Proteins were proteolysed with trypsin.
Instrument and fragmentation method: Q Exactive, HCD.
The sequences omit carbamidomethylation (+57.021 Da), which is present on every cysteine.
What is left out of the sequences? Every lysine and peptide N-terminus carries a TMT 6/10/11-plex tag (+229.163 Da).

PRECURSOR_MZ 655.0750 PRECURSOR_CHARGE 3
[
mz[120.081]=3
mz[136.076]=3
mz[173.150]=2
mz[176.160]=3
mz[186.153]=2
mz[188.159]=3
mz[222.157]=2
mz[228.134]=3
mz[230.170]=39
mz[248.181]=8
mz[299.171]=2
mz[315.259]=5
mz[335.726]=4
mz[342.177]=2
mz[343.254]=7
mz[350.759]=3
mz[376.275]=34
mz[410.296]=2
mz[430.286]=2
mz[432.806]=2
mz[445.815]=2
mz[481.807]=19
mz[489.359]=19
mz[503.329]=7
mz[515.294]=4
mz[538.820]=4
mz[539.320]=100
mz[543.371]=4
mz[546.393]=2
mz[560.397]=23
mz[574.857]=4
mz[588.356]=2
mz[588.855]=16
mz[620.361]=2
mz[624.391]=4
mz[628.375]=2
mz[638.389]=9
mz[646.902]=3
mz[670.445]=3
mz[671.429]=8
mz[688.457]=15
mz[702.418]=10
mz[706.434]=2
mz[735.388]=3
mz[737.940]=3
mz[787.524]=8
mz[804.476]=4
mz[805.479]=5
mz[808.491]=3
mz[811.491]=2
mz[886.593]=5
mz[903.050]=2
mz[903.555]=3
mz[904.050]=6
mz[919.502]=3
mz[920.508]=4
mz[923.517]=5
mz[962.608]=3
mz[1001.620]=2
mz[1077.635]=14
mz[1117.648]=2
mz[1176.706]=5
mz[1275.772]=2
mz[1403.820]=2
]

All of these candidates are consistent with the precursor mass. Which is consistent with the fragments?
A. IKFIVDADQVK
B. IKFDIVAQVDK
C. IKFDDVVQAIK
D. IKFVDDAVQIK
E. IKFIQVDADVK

IKFDDVVQAIK, choice C.

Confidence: 0.99
Marked peaks: b5++ (539.320); whole tag (230.170); y1 (376.275); y3 (560.397); y2 (489.359); b4++ (481.807); b6++ (588.855); y4 (688.457); b5 (1077.635); b8++ (702.418); b7++ (638.389); y4-NH3 (671.429); y5 (787.524); b1 (343.254); a1 (315.259); b6 (1176.706); y6 (886.593); y3-NH3 (543.371); int. VQ (228.134); int. KFDD (735.388); b9++ (737.940); imm. F (120.081); y4-H2O (670.445); b4 (962.608); b2++ (350.759); b7 (1275.772); y7 (1001.620); int. VQA (299.171); int. KFD (620.361); b8 (1403.820)